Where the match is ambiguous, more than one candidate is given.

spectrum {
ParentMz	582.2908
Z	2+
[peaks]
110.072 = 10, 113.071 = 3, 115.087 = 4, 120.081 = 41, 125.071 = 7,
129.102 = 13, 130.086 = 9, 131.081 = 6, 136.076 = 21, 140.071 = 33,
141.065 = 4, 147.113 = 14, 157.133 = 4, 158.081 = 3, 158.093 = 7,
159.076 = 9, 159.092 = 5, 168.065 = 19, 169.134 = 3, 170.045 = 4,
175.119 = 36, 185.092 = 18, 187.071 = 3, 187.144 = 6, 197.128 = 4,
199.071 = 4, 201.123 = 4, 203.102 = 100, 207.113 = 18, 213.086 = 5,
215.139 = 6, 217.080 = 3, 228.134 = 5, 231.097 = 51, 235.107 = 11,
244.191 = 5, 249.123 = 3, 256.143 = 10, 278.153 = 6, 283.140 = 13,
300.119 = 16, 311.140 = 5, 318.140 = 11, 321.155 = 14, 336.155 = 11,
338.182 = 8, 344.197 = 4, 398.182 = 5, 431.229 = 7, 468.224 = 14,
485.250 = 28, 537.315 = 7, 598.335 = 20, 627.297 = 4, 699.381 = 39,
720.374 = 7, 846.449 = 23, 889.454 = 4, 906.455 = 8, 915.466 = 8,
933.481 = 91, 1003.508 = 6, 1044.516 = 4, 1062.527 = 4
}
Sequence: TESFTIFYR (prob. 0.99)
PTMs: none
Precursor mass error: +1.0 ppm
Intensity explained: 68%
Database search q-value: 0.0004
Residues whose order the peaks leave open: none
Fragment annotation:
120.08 → immonium F
136.08 → immonium Y
158.09 → y1-NH3
175.12 → y1
187.14 → internal-TI-CO
197.13 → internal-TI-H2O
199.07 → internal-ES-H2O
203.10 → a2
207.11 → internal-SF-CO
213.09 → b2-H2O
215.14 → internal-TI
217.08 → internal-ES
231.10 → b2
235.11 → internal-SF
249.12 → internal-FT
300.12 → b3-H2O
311.14 → internal-FY
321.16 → y2-NH3
336.16 → internal-SFT
338.18 → y2
468.22 → y3-NH3
485.25 → y3
598.34 → y4
699.38 → y5
846.45 → y6
915.47 → y7-H2O
933.48 → y7
1044.52 → y8-H2O
1062.53 → y8

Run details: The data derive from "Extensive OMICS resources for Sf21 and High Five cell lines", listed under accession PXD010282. The study covers Spodoptera frugiperda and Trichoplusia ni. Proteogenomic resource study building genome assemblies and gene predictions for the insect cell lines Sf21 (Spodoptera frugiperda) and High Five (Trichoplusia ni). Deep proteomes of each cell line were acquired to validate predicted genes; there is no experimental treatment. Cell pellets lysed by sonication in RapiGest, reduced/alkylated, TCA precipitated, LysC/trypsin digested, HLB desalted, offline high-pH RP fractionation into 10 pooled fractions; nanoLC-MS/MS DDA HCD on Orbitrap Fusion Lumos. Sample details: strain: Sf21; material: cells; extract: tryptic peptides, high pH reversed-phase prefractionated; method: MaxQuant Andromeda peak list, HCD FTMS. Proteins were cut into peptides with trypsin. Processing: isotope clusters collapsed and converted to charge 1; other peaks left as measured.